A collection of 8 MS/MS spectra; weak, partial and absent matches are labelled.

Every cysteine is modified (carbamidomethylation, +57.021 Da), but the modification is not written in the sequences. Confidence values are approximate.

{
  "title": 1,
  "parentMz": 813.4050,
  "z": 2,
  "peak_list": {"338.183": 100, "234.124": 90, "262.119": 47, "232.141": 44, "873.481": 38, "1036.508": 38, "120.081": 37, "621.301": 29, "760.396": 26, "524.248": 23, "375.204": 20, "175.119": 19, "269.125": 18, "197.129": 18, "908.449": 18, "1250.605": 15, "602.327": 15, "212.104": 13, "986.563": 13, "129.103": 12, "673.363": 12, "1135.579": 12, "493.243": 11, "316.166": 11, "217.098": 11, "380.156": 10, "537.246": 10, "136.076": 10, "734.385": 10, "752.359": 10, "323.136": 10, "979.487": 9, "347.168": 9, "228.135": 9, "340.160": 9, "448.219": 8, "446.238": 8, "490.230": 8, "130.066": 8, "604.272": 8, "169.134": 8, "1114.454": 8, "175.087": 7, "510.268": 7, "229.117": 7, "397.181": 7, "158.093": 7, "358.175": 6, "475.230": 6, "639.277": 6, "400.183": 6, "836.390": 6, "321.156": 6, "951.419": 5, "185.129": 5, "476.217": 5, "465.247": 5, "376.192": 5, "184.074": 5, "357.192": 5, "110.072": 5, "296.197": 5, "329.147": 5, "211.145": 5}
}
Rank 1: NFIDVGAGVIDADYR selected as M+1
Probability: 99%
What each peak is: 120.08 [immonium F], 136.08 [immonium Y], 158.09 [y1-NH3+], 175.12 [y1+], 228.14 [VGA internal], 229.12 [ID internal], 234.12 [a2+], 262.12 [b2+], 321.16 [y2-NH3+], 338.18 [y2+], 357.19 [b3-H2O+], 358.18 [b3-NH3+], 375.20 [b3+], 490.23 [b4+], 524.25 [y4+], 639.28 [y5+], 752.36 [y6+], 908.45 [y8+], 979.49 [y9+], 1036.51 [y10+], 1135.58 [y11+], 1250.61 [y12+]

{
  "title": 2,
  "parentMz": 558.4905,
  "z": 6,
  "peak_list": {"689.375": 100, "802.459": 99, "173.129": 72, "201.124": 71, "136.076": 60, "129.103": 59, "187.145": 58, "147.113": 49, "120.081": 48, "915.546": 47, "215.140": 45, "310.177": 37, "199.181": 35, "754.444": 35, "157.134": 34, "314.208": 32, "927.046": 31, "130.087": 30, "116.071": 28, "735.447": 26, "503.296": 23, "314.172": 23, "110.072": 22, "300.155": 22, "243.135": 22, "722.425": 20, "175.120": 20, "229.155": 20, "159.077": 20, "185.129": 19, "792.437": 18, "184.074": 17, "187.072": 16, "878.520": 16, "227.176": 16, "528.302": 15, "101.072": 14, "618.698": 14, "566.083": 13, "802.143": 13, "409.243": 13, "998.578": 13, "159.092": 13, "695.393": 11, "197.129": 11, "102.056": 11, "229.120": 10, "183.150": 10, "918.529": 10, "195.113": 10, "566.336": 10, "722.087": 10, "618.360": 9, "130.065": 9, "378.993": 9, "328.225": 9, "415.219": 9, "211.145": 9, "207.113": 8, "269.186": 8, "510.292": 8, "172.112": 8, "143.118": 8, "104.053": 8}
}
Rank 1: TLLEAIDAIEP[Oxidation]PKRPTDKPLRLPLQDVYK
Probability: 10%
Close rivals: TLLEAIDAIEPP[Oxidation]KRPTDKPLRLPLQDVYK [10%]; TLLEAIDAIEPPKRP[Oxidation]TDKPLRLPLQDVYK [10%]
Same sequence; the site is what is uncertain.
What each peak is (best match): 101.07 [immonium Q], 102.06 [immonium E], 129.10 [y1-H2O+], 130.09 [y1-NH3+], 136.08 [immonium Y], 147.11 [y1+], 187.15 [a2+], 197.13 [b2-H2O+], 215.14 [b2+], 300.16 [AID internal], 310.18 [y2+], 314.17 [LEA internal], 328.23 [b3+], 409.24 [y3+], 510.29 [b5-H2O+], 528.30 [b5+], 566.34 [y9++], 695.39 [b13-H2O++], 722.09 [y18+++], 722.43 [y18+++ iso1], 735.45 [y12++]

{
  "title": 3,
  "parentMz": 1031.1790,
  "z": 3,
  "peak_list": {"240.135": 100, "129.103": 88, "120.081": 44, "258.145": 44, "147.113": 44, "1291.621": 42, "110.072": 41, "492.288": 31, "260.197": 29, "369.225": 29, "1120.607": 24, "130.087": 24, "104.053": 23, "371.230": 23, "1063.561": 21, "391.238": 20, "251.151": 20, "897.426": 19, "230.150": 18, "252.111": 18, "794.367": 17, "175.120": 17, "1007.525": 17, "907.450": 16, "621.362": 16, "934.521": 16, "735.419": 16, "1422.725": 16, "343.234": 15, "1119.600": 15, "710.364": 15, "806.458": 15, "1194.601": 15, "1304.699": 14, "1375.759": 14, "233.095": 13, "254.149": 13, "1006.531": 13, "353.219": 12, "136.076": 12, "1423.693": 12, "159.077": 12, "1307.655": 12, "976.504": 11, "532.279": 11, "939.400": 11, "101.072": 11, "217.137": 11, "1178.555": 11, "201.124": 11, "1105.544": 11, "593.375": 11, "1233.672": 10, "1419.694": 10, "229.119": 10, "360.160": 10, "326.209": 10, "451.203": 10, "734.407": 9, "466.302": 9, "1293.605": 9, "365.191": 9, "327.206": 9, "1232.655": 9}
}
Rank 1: GTVLLHNAQEMLDFTKGEENQLETMIK selected as M+2
Probability: 99%
What each peak is: 101.07 [immonium Q], 104.05 [immonium M], 110.07 [immonium H], 120.08 [immonium F], 129.10 [y1-H2O+], 130.09 [y1-NH3+], 147.11 [y1+], 159.08 [b2+], 201.12 [TV internal], 229.12 [LD internal], 230.15 [a3+], 233.10 [TM internal], 240.14 [b3-H2O+], 251.15 [LH internal], 252.11 [HN internal], 258.15 [b3+], 260.20 [y2+], 343.23 [a4+], 353.22 [b4-H2O+], 360.16 [MLD internal], 365.19 [LHN internal], 371.23 [b4+], 391.24 [y3+], 451.20 [HNAQ internal], 466.30 [b5-H2O+], 492.29 [y4+], 532.28 [b10++], 593.38 [a6+], 621.36 [b6+], 710.36 [y12++], 734.41 [y6+], 735.42 [b7+], 806.46 [b8+], 934.52 [b9+], 976.50 [y8+], 1063.56 [b10+], 1105.54 [y9+], 1178.56 [b21++], 1194.60 [b11+], 1291.62 [y11+], 1307.66 [b12+], 1419.69 [y12+], 1422.73 [b13+]

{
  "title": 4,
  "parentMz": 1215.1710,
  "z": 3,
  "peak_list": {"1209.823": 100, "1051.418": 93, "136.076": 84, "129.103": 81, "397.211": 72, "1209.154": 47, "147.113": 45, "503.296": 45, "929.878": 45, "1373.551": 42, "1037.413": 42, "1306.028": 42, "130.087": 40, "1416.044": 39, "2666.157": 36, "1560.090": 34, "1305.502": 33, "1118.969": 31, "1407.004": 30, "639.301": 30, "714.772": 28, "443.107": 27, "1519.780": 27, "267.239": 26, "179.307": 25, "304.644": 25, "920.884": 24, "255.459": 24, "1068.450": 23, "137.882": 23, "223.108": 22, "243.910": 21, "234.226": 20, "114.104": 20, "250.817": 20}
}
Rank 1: RGEYGQGSSNYGSEDRDNEYGSSNYGSSNQSYK selected as M+1
Probability: 45%
Close rivals: RGEYGQGSSNYGSEDRDNEYGSSN[Deamidated]YGSSNQSYK [10%]
Either deamidation, or the instrument picked a heavier isotope.
What each peak is (best match): 129.10 [y1-H2O+], 130.09 [y1-NH3+], 136.08 [immonium Y], 147.11 [y1+], 397.21 [y3+], 639.30 [y5+], 920.88 [b17-H2O++], 929.88 [b17++], 1051.42 [b19++], 1209.15 [precursor-NH3+++], 1305.50 [b24++], 1560.09 [y29-H2O++]

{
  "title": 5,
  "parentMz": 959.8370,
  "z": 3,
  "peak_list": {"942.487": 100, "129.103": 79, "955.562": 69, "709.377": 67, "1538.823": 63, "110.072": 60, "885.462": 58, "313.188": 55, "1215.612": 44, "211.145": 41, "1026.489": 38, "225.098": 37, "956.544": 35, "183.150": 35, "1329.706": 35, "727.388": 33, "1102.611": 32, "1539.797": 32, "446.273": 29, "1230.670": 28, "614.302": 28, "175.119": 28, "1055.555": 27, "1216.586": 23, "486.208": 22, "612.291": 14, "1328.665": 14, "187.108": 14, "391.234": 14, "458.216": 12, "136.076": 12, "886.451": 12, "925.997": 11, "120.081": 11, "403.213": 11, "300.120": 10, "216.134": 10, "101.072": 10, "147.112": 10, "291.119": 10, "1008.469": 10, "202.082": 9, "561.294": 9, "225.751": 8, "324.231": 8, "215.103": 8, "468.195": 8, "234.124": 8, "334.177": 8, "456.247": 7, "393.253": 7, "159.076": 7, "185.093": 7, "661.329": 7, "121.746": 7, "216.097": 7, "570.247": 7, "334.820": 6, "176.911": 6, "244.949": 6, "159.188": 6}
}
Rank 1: HSNFKLPSDPSKPIICIGPGTGVAPMR selected as M+1
Probability: 99%
What each peak is: 110.07 [immonium H], 120.08 [immonium F], 159.08 [GT internal], 175.12 [y1+], 183.15 [LP-CO internal], 185.09 [PS internal], 202.08 [SN internal], 211.15 [LP internal], 216.10 [GTG internal], 216.13 [SK internal], 225.10 [b2+], 300.12 [PSD internal], 313.19 [PSK internal], 403.21 [y3+], 456.25 [b8++], 458.22 [a4+], 468.20 [b4-H2O+], 486.21 [b4+], 614.30 [b5+], 661.33 [b12-NH3++], 709.38 [b6-H2O+], 727.39 [b6+], 885.46 [y9+], 926.00 [y18++], 942.49 [y10+], 1026.49 [b9+], 1055.56 [y11+], 1215.61 [y12+], 1328.67 [y13+], 1538.82 [y15+]

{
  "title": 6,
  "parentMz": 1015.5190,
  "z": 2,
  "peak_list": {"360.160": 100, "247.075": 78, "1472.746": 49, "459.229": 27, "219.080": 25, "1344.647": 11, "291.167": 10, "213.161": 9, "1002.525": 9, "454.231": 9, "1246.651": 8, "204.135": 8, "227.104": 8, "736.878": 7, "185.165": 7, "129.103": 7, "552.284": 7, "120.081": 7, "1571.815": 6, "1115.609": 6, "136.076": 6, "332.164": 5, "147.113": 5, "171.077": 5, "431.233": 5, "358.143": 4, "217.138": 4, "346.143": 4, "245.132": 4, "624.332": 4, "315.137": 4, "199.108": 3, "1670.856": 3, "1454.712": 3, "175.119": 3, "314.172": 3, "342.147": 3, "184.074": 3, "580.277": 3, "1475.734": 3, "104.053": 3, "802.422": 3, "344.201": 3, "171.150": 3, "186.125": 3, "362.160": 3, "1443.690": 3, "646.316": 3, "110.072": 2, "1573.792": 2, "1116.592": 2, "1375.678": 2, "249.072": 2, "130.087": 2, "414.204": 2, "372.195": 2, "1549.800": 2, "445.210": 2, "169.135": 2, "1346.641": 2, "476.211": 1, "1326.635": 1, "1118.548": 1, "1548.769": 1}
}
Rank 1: unidentified

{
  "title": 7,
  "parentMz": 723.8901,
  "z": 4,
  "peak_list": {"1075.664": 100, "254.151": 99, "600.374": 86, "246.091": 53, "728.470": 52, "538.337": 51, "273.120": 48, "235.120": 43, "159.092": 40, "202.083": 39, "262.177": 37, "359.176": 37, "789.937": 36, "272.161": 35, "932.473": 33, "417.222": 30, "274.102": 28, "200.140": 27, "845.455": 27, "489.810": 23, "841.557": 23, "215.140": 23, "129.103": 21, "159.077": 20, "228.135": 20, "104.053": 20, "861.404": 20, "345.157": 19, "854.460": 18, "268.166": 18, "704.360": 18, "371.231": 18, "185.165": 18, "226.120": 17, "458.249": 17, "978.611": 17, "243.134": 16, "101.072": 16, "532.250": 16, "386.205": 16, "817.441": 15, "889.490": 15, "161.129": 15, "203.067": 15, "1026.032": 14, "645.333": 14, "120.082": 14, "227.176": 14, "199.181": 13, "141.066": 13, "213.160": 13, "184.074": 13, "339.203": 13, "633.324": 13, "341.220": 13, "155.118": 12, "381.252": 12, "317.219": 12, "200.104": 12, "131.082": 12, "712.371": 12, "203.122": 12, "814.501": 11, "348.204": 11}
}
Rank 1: no confident match

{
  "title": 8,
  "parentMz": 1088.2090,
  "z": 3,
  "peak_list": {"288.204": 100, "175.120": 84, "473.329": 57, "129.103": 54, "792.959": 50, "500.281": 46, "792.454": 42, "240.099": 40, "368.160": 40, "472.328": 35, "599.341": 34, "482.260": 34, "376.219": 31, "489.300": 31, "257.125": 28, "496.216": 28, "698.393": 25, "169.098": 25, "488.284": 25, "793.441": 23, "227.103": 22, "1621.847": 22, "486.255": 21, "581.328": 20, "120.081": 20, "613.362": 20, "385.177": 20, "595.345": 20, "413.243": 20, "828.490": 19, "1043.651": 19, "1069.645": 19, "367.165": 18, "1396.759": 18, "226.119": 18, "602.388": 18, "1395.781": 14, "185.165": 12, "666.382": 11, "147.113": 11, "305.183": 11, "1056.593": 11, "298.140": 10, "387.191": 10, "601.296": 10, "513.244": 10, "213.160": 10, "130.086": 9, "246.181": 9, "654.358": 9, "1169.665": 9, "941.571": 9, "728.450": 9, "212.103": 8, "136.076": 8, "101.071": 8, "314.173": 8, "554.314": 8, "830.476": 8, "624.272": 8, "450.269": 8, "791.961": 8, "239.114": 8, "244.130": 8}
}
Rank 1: QQQQQQQQTPAESEPEPEIDLSKLPDLR selected as M+2
Probability: 85%
What each peak is: 101.07 [a1+], 175.12 [y1+], 239.11 [b2-H2O+], 240.10 [b2-NH3+], 257.13 [b2+], 288.20 [y2+], 298.14 [PAE internal], 368.16 [b3-NH3+], 385.18 [b3+], 496.22 [b4-NH3+], 500.28 [y4+], 513.24 [b4+], 595.35 [y5-H2O+], 613.36 [y5+], 624.27 [b5-NH3+], 698.39 [y12++], 828.49 [y7+], 941.57 [y8+], 1056.59 [y9+], 1395.78 [y12+]

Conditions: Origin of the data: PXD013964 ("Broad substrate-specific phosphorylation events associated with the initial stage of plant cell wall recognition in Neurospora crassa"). Material from Neurospora crassa was analysed. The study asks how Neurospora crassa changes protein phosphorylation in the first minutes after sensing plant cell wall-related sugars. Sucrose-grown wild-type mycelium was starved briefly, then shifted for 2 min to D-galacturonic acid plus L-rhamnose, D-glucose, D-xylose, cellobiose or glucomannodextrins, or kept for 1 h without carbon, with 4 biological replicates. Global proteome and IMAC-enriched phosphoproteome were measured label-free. Sample conditions: strain: FGSC 2489; genotype: wild type; medium: Vogel's salts, pre-grown on 2% sucrose; treatment: cellobiose; dose: 0.5%; time: 2 minute. The peptides come from proteins digested with trypsin. Recorded on Q Exactive.